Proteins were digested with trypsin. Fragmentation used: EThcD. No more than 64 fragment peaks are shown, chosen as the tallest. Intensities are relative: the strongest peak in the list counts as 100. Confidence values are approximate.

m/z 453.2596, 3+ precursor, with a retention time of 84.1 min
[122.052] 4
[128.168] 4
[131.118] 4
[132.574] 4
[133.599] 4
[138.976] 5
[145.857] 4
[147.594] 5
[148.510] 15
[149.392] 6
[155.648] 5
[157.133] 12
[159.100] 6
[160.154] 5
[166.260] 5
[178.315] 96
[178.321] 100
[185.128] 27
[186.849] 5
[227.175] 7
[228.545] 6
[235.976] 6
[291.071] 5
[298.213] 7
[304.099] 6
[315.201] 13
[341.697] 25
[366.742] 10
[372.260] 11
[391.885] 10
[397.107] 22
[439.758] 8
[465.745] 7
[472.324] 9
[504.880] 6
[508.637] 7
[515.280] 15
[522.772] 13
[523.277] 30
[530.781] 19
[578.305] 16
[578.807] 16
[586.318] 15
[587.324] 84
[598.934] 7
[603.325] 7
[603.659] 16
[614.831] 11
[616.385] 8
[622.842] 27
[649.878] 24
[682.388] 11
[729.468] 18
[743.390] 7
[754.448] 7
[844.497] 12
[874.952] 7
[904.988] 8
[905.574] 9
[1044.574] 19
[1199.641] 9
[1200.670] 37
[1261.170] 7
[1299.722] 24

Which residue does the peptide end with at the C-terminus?
Arginine, symbol R.

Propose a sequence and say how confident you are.
#1 IALGMILDAERR - 0.99

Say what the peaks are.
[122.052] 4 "none"
[128.168] 4 "none"
[131.118] 4 "c1"
[132.574] 4 "none"
[133.599] 4 "none"
[138.976] 5 "none"
[145.857] 4 "none"
[147.594] 5 "none"
[148.510] 15 "none"
[149.392] 6 "none"
[155.648] 5 "none"
[157.133] 12 "a2"
[159.100] 6 "z1"
[160.154] 5 "none"
[166.260] 5 "none"
[178.315] 96 "none"
[178.321] 100 "none"
[185.128] 27 "b2"
[186.849] 5 "none"
[227.175] 7 "none"
[228.545] 6 "none"
[235.976] 6 "none"
[291.071] 5 "none"
[298.213] 7 "b3"
[304.099] 6 "none"
[315.201] 13 "z2"
[341.697] 25 "none"
[366.742] 10 "none"
[372.260] 11 "c4"
[391.885] 10 "y10^3"
[397.107] 22 "none"
[439.758] 8 "none"
[465.745] 7 "none"
[472.324] 9 "none"
[504.880] 6 "none"
[508.637] 7 "none"
[515.280] 15 "z4"
[522.772] 13 "z9^2"
[523.277] 30 "none"
[530.781] 19 "y9^2"
[578.305] 16 "none"
[578.807] 16 "y10-NH3^2"
[586.318] 15 "none"
[587.324] 84 "y10^2"
[598.934] 7 "none"
[603.325] 7 "none"
[603.659] 16 "none"
[614.831] 11 "z11^2"
[616.385] 8 "c6"
[622.842] 27 "y11^2"
[649.878] 24 "none"
[682.388] 11 "none"
[729.468] 18 "c7"
[743.390] 7 "z6"
[754.448] 7 "none"
[844.497] 12 "c8"
[874.952] 7 "none"
[904.988] 8 "none"
[905.574] 9 "none"
[1044.574] 19 "c10"
[1199.641] 9 "none"
[1200.670] 37 "c11"
[1261.170] 7 "none"
[1299.722] 24 "none"